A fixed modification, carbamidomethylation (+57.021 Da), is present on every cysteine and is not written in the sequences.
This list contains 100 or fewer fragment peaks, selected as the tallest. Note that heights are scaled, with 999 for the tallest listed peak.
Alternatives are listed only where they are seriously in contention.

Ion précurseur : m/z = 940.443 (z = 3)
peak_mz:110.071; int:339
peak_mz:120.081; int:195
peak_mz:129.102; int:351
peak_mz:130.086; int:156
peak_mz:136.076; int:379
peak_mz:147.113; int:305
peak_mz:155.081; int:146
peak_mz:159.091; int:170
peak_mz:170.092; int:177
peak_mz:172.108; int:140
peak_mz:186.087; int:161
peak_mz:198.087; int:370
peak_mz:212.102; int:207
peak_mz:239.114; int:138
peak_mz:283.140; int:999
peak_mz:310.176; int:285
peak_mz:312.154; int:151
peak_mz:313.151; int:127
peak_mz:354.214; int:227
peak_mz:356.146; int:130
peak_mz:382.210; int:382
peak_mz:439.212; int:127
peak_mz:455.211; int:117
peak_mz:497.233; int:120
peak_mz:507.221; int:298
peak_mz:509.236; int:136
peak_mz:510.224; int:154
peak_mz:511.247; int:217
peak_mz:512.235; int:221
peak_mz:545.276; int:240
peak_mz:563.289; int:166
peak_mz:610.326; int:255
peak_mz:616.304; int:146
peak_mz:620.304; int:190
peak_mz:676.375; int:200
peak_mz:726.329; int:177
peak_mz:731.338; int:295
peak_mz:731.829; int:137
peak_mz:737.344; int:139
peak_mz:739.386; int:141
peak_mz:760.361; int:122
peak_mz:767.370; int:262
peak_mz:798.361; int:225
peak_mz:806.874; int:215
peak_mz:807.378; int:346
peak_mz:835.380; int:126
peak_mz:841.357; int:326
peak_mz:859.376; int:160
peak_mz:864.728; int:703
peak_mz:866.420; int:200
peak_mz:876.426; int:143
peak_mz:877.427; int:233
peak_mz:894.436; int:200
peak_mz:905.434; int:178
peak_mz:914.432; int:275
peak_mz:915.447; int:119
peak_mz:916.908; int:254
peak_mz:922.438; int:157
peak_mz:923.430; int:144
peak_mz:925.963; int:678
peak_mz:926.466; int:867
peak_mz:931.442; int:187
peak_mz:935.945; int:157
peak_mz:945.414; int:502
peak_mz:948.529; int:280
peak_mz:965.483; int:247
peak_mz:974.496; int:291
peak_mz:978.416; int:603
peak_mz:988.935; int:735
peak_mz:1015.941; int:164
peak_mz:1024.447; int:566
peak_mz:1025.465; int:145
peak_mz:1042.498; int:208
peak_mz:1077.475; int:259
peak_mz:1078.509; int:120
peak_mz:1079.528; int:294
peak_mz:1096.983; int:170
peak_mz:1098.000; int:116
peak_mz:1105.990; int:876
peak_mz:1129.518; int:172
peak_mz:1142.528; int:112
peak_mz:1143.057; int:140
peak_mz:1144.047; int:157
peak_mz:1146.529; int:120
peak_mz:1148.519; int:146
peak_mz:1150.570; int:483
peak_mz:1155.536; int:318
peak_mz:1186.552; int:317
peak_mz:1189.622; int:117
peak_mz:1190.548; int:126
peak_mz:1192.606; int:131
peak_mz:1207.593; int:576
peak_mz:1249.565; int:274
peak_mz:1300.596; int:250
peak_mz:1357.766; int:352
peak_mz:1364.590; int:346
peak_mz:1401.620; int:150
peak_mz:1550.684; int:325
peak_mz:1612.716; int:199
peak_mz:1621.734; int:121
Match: HTGPGILSMANAGPNTNGSQFFICT[+27.9949]AK - 0.90
Modified residues: formylation on T25; Share of listed intensity explained: 32%; Cleavages seen: 19 of 26; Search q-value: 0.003; Order taken from the database: H1-T2, G3-I6, P14-N15, C24-A26
Labelled peaks: y1 (147.113) | y4 (507.221) | y5 (620.304) | y6 (767.370) | y7 (914.432) | y8 (1042.498) | y9 (1129.518) | y10 (1186.552) | y11 (1300.596) | y12 (1401.620) | y14 (1612.716) | y14^2+ (806.874) | y15^2+ (835.380) | b2 (239.114) | b6 (563.289) | b7 (676.375) | b8^2+ (382.210) | b9 (894.436) | b10 (965.483) | b11 (1079.528) | b12 (1150.570) | b13 (1207.593) | b16^2+ (760.361) | y1-H2O (129.102) | y1-NH3 (130.086) | y8-NH3 (1025.465) | y14-NH3^2+ (798.361) | b6-H2O (545.276) | b9-H2O (876.426) | b13-NH3 (1190.548) | internal GPG (212.102) | internal PNT (313.151) | imm(H) (110.071) | imm(F) (120.081) | y14^2+ 13C (807.378)

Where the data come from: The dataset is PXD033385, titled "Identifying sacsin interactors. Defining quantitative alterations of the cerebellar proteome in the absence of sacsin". Organisms in this study: Homo sapiens and Mus musculus. Sample details: strain: C57BL/6; material: cerebellum; genotype: wild type; extract: whole tissue lysate (8 M urea); method: Orbitrap Exploris 480. Digestion protease: trypsin. Ions fragmented via HCD.